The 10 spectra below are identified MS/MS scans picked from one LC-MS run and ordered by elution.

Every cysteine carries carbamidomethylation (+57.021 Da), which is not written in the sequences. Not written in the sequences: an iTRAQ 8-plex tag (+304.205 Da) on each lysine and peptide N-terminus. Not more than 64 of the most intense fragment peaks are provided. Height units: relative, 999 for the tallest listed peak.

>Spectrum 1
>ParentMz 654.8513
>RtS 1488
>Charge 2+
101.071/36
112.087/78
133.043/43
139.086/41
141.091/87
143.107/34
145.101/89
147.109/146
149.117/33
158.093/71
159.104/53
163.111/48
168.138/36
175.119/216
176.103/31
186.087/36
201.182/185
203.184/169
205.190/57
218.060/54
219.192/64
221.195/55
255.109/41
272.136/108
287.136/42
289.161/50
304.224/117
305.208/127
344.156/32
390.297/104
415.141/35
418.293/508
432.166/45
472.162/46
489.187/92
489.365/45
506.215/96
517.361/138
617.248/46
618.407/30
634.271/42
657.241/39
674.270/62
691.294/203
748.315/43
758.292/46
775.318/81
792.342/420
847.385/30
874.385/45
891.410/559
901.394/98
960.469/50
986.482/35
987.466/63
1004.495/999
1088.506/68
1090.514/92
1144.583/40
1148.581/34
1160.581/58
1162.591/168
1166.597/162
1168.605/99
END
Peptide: LVTGQGCNR [almost certain, 99%]
Peaks accounted for: 891.410 (y8); 418.293 (b1); 792.342 (y7); 175.119 (y1); 691.294 (y6); 517.361 (b2); 272.136 (y2-NH3); 390.297 (a1); 506.215 (y4); 489.187 (y4-NH3); 775.318 (y7-NH3); 112.087 (imm. R-NH3); 158.093 (y1-NH3); 674.270 (y6-NH3); 218.060 (int GC); 289.161 (y2); 617.248 (y5-NH3); 874.385 (y8-NH3); 489.365 (a2); 432.166 (y3-NH3); 133.043 (imm. C(cam)); 287.136 (int TGQ); 634.271 (y5); 186.087 (int GQ); 101.071 (imm. Q); 344.156 (int TGQG); 618.407 (b3)

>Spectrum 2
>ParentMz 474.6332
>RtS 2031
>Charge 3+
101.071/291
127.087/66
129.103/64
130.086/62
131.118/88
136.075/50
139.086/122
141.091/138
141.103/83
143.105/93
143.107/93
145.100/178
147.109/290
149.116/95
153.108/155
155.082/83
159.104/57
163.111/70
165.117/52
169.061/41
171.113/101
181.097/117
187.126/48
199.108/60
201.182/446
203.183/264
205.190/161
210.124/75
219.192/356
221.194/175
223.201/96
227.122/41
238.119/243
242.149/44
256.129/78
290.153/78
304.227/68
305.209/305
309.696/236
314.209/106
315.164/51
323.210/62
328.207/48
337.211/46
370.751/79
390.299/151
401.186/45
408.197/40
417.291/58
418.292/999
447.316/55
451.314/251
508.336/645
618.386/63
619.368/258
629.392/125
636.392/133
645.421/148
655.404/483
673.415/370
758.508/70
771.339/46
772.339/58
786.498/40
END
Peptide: LGPTLQGK [almost certain, 99%]
Peaks accounted for: 418.292 (b1); 508.336 (y2); 655.404 (b4-H2O); 673.415 (b4); 305.209 (intact tag); 101.071 (imm. Q); 619.368 (y3-NH3); 451.314 (y1); 238.119 (int GPT-H2O); 390.299 (a1); 645.421 (a4); 636.392 (y3); 256.129 (int GPT); 618.386 (y3-H2O); 447.316 (a2); 786.498 (b5)

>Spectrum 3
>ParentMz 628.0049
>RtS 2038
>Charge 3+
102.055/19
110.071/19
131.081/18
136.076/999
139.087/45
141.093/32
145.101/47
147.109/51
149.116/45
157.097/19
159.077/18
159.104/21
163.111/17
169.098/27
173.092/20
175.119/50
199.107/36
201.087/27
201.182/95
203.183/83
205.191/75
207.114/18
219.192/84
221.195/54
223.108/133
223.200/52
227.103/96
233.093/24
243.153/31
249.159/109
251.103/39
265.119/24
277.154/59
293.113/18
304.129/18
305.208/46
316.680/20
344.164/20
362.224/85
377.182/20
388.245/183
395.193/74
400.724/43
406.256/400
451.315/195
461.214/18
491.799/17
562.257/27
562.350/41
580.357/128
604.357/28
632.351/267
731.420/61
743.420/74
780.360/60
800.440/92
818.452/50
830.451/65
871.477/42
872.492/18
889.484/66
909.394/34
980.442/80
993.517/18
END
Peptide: TPEVSAYSYEK [almost certain, 99%]
Peaks accounted for: 136.076 (imm. Y); 406.256 (b1); 632.351 (b3); 451.315 (y1); 223.108 (int YS-CO); 580.357 (y2); 227.103 (int PE); 800.440 (b5-H2O); 743.420 (y3); 889.484 (b6); 830.451 (y4); 731.420 (b4); 818.452 (b5); 305.208 (intact tag); 871.477 (b6-H2O); 562.350 (y2-H2O); 251.103 (int YS); 199.107 (int PE-CO); 604.357 (a3); 233.093 (int YS-H2O); 265.119 (int YE-CO); 102.055 (imm. E); 131.081 (int SA-CO); 993.517 (y5); 293.113 (int YE); 159.077 (int SA)

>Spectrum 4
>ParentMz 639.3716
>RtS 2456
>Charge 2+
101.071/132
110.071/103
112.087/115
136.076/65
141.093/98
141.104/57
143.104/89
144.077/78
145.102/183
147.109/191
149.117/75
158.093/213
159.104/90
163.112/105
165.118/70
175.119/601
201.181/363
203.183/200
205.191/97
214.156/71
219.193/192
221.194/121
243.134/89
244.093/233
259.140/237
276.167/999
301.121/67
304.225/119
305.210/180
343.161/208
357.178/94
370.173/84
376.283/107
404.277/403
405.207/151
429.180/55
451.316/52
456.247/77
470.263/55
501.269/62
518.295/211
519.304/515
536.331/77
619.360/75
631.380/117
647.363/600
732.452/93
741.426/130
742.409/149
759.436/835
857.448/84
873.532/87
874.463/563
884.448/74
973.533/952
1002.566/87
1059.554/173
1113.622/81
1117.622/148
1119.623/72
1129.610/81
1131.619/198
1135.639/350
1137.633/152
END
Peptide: VDQILETR [almost certain, 99%]
Peaks accounted for: 276.167 (y2); 759.436 (y6); 175.119 (y1); 647.363 (b3); 874.463 (y7); 519.304 (b2); 404.277 (b1); 259.140 (y2-NH3); 244.093 (int DQ); 158.093 (y1-NH3); 518.295 (y4); 305.210 (intact tag); 405.207 (y3); 742.409 (y6-NH3); 101.071 (imm. Q); 741.426 (y6-H2O); 631.380 (y5); 112.087 (imm. R-NH3); 376.283 (a1); 357.178 (int DQI); 243.134 (int LE); 873.532 (b5); 1002.566 (b6); 857.448 (y7-NH3); 619.360 (a3); 501.269 (y4-NH3); 470.263 (int DQIL)

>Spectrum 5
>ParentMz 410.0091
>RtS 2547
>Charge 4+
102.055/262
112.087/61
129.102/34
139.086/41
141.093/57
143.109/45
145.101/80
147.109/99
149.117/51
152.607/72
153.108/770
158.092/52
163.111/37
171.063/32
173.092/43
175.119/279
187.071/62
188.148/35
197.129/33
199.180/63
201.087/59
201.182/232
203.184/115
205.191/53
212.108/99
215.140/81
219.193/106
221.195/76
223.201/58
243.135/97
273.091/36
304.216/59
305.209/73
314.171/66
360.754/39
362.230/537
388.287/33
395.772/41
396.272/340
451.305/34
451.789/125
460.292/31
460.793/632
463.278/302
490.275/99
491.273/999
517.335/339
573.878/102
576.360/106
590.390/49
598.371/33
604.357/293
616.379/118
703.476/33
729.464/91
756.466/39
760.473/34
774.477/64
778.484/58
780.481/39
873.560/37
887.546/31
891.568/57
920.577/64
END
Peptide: GELLEAIKR [almost certain, 99%]
Peaks accounted for: 491.273 (b2); 460.793 (y5++); 362.230 (b1); 396.272 (y4++); 517.335 (y6++); 463.278 (a2); 604.357 (b3); 175.119 (y1); 102.055 (imm. E); 451.789 (y5-H2O++); 576.360 (a3); 573.878 (y7++); 243.135 (int EL); 215.140 (int EL-CO); 305.209 (intact tag); 314.171 (int LEA); 920.577 (y5); 112.087 (imm. R-NH3); 304.216 (y2++); 201.087 (int EA); 158.092 (y1-NH3); 590.390 (y2-NH3); 173.092 (int EA-CO); 360.754 (y3++); 703.476 (y3-NH3)

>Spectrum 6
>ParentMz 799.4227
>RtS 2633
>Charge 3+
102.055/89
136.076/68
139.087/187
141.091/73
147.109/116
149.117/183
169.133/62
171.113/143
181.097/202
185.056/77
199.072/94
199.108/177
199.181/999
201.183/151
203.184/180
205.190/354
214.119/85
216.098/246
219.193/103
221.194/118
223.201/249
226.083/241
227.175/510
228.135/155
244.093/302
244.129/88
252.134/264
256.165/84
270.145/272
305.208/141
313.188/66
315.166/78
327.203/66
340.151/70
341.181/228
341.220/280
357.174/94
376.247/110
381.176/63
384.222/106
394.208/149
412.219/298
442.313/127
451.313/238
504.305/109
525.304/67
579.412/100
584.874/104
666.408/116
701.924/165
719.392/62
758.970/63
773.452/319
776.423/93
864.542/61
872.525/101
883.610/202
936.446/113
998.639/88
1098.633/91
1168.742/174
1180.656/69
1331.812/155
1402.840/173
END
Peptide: AQSQGCFQAEIVPVTTTVR [highly likely, 90%]
Peaks accounted for: 773.452 (y7); 936.446 (b6); 376.247 (b1); 504.305 (b2); 872.525 (y8); 776.423 (b5); 102.055 (imm. E); 719.392 (b4)

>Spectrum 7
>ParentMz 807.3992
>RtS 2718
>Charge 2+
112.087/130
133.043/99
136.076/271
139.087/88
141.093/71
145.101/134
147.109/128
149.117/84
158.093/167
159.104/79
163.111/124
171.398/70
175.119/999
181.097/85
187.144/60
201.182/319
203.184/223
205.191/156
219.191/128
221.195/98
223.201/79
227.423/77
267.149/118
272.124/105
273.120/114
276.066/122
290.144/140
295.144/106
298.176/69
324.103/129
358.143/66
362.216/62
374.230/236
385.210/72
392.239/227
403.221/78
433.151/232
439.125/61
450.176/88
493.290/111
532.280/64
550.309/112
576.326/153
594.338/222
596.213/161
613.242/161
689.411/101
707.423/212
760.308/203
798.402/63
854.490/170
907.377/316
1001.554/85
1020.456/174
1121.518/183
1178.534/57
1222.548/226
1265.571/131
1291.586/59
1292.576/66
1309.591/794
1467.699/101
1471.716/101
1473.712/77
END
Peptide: STTIFFYCDR [almost certain, 99%]
Peaks accounted for: 175.119 (y1); 907.377 (y6); 136.076 (imm. Y); 433.151 (y3-NH3); 392.239 (b1); 1222.548 (y9); 594.338 (b3); 707.423 (b4); 760.308 (y5); 1121.518 (y8); 1020.456 (y7); 854.490 (b5); 158.093 (y1-NH3); 613.242 (y4); 596.213 (y4-NH3); 576.326 (b3-H2O); 290.144 (y2); 112.087 (imm. R-NH3); 324.103 (int YC); 276.066 (int CD); 267.149 (int FF-CO); 273.120 (y2-NH3); 493.290 (b2); 295.144 (int FF); 689.411 (b4-H2O); 133.043 (imm. C(cam)); 450.176 (y3); 1001.554 (b6); 798.402 (parent-H2O++); 439.125 (int YCD)

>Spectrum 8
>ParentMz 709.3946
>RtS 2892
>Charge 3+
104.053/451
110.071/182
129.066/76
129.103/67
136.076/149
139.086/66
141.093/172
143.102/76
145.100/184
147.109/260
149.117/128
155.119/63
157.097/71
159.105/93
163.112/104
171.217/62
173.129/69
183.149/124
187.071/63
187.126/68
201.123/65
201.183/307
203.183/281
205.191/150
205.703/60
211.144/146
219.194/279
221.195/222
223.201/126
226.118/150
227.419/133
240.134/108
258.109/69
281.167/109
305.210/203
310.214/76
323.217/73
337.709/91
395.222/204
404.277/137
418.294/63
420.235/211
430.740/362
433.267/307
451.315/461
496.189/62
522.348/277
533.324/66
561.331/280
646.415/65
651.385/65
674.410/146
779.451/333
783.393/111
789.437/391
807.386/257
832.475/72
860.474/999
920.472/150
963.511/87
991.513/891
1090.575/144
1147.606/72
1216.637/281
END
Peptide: QQIDAMVGSLAGEAK [almost certain, 99%]
Peaks accounted for: 860.474 (b5); 991.513 (b6); 451.315 (y1); 104.053 (imm. M); 789.437 (b4); 779.451 (y5); 433.267 (b1); 1216.637 (b9-H2O); 561.331 (b2); 522.348 (y2); 305.210 (intact tag); 674.410 (b3); 1090.575 (b7); 963.511 (a6); 129.066 (int AG); 832.475 (a5); 1147.606 (b8); 157.097 (int VG); 258.109 (int AGE); 173.129 (int SL-CO); 129.103 (int VG-CO); 533.324 (a2); 646.415 (a3); 651.385 (y3); 201.123 (int SL); 187.071 (int DA)

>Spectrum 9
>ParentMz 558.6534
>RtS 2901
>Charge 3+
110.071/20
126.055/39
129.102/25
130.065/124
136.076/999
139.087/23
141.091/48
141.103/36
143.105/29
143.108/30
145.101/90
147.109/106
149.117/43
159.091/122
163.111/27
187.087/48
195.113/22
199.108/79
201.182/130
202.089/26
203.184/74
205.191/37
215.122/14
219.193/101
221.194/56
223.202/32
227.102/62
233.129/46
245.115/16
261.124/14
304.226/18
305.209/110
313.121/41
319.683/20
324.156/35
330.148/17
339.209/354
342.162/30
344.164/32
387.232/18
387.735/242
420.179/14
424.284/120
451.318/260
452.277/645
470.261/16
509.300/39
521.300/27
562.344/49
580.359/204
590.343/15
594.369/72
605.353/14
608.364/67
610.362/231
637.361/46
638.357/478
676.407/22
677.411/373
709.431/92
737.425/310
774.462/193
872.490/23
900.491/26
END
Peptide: FWVYPPEK [almost certain, 99%]
Peaks accounted for: 136.076 (imm. Y); 452.277 (b1); 638.357 (b2); 677.411 (y3); 339.209 (y3++); 737.425 (b3); 451.318 (y1); 387.735 (y4++); 610.362 (a2); 580.359 (y2); 774.462 (y4); 159.091 (imm. W); 424.284 (a1); 305.209 (intact tag); 709.431 (a3); 199.108 (int PE-CO); 227.102 (int PE); 562.344 (y2-H2O); 233.129 (int YP-CO); 324.156 (int PPE); 900.491 (b4); 872.490 (a4); 195.113 (int PP); 261.124 (int YP)

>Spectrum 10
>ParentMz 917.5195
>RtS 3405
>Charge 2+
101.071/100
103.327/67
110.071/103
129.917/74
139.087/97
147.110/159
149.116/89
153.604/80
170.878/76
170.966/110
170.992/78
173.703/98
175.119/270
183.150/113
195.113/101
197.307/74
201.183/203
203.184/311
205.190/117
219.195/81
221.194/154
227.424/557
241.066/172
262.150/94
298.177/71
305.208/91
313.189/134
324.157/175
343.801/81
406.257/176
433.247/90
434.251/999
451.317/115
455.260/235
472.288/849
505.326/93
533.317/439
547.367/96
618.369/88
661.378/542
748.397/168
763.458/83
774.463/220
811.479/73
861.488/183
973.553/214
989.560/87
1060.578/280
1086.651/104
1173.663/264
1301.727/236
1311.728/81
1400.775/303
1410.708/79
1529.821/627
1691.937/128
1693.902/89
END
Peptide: EVQLAQIFEPLSR [almost certain, 99%]
Peaks accounted for: 434.251 (b1); 472.288 (y4); 661.378 (b3); 533.317 (b2); 1400.775 (y12); 1060.578 (y9); 175.119 (y1); 1173.663 (y10); 1301.727 (y11); 455.260 (y4-NH3); 774.463 (b4); 973.553 (b6); 861.488 (y7); 406.257 (a1); 748.397 (y6); 313.189 (int QLA); 1086.651 (b7); 101.071 (imm. Q); 262.150 (y2); 505.326 (a2); 989.560 (y8); 298.177 (int PLS)

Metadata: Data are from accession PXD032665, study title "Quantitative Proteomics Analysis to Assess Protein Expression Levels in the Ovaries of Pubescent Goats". The sample under study is from Capra hircus. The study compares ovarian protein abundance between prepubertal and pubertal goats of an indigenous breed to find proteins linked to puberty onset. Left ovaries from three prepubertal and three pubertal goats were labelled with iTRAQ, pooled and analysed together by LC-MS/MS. Recorded for this sample: strain: Anhui white goat; material: ovary; itraq mix: prepubertal and pubertal ovaries. The protease used was trypsin. The peptides were measured on Q Exactive HF.